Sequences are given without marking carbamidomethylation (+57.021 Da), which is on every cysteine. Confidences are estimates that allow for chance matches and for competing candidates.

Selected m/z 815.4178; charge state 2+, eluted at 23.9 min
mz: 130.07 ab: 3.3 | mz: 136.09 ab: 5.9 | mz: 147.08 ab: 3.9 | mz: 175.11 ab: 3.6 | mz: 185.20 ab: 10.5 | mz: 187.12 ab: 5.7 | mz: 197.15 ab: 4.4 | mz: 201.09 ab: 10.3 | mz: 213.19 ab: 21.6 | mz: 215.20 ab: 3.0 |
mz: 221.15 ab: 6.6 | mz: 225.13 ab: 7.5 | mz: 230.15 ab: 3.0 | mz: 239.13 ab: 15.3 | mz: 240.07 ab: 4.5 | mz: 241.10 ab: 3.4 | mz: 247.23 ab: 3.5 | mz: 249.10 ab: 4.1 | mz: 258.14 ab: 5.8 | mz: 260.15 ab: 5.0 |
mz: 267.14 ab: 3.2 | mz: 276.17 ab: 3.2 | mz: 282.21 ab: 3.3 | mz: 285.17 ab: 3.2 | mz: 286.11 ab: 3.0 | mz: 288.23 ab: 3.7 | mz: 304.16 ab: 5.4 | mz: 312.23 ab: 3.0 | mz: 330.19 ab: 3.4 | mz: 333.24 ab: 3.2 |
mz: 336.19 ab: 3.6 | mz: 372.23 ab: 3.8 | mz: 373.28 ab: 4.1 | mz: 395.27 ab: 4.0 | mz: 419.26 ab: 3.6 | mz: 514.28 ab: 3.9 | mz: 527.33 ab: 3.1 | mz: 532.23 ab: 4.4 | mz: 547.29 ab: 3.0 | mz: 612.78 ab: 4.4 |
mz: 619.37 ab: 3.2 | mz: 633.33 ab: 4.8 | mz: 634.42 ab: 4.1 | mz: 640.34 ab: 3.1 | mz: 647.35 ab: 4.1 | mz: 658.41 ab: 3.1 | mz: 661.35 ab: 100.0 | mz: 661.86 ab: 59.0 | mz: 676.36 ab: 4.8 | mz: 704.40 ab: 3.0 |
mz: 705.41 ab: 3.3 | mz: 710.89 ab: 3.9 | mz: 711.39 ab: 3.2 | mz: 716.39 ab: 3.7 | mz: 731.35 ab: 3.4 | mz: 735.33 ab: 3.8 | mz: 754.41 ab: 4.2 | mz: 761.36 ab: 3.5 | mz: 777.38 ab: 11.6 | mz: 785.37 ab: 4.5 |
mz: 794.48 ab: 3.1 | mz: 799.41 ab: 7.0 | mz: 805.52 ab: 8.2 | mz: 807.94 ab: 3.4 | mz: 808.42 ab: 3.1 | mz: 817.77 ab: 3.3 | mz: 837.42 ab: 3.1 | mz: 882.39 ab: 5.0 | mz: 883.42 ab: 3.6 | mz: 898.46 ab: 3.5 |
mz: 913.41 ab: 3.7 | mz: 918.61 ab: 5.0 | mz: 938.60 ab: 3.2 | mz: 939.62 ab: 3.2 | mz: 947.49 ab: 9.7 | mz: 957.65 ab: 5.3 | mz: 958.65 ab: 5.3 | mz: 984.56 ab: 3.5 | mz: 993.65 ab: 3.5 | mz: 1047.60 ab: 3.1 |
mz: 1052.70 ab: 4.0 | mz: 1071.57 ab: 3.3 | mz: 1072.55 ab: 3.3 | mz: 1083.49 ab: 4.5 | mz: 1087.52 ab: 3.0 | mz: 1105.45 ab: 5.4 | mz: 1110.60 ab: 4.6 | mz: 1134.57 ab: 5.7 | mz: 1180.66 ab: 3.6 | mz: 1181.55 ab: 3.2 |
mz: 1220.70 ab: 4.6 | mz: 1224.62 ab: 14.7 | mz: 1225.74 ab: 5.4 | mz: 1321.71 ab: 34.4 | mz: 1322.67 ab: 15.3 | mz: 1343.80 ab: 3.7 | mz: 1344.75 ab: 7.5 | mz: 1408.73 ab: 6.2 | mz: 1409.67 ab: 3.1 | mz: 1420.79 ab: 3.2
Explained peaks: 147.08 [y1 +K] | 372.23 [y3 +PQ] | 633.33 [y6 +SSS] | 288.23 [b2 +TW] | 130.07 [y1-17] | 258.14 [y2-17] | 938.60 [y9-18] | 1180.66 [y11-18] | 754.41 [b7-17] | 260.15 [a2] | 532.23 [a5]
Possible peptides:
- TWSGQNPLLSSSPQK (90%)
Precursor mass error: +3.2 ppm; Backbone bonds with an ion: 4 of 14; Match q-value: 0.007; Protein's organism: Nitrosopumilus maritimus; Observed mass: 1628.821 Da; Residues the ladder does not order: T1-W2, S3-L9, P13-Q14

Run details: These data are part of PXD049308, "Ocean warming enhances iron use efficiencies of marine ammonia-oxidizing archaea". organism=Nitrosopumilus maritimus SCM1. Recorded for this sample: strain: SCM1; material: whole cells; medium: trace metal clean medium with 1 mM ammonia. Protease for the digest: trypsin. What were the spectra measured on? Orbitrap Fusion. Fragment tolerance: 0.5 m/z.